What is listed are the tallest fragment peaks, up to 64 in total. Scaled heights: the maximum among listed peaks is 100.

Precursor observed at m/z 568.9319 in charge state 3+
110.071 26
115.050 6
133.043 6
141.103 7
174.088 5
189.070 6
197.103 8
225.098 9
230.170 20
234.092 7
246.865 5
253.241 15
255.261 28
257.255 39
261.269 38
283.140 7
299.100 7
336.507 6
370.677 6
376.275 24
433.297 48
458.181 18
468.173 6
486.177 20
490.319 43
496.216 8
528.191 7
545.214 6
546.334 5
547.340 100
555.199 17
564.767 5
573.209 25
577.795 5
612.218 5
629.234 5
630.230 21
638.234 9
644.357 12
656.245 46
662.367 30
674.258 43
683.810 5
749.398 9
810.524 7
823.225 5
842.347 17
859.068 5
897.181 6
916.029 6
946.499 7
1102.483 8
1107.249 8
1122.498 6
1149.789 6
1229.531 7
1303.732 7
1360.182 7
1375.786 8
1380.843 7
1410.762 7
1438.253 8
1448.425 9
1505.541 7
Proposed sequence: C[Carbamidomethyl]TSHSTPANSDGGGK[TMT6plex]
ID confidence: almost certain, 99%
Calculated mass: 1703.7736 Da | Precursor mass error: +0.2 ppm | Explained intensity: 59% | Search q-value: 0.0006 | Protein match: Uncharacterized protein (MGAL_10B030133, A0A8B6GHG6) | Observed mass: 1703.774 Da | Stretches of unproven order: C1-H4, P7-A8
Explained peaks: y(1) = 376.28, y(2) = 433.30, y(3) = 490.32, y(4) = 547.34, y(5) = 662.37, y(6) = 749.40, b(4) = 486.18, b(5) = 573.21, b(6) = 674.26, b(8) = 842.35, y(5)-H2O = 644.36, b(5)-H2O = 555.20, b(6)-H2O = 656.25, a(1) = 133.04, a(2) = 234.09, a(4) = 458.18, a(5) = 545.21, internal GG = 115.05, internal SH-CO = 197.10, internal SH = 225.10, internal PAN = 283.14, H immonium = 110.07, intact tag = 230.17

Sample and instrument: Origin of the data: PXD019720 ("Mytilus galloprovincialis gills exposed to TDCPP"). In terms of species, the sample is from Mytilus galloprovincialis. Experimental condition: run type: fraction series; material: gills; mixed conditions: control, solvent control (acetone) and TDCPP 10 µg/L at 7 and 28 days; extract: high pH reversed-phase peptide fraction; fraction: fraction 5. The digestion used trypsin. Instrument | LTQ Orbitrap Elite.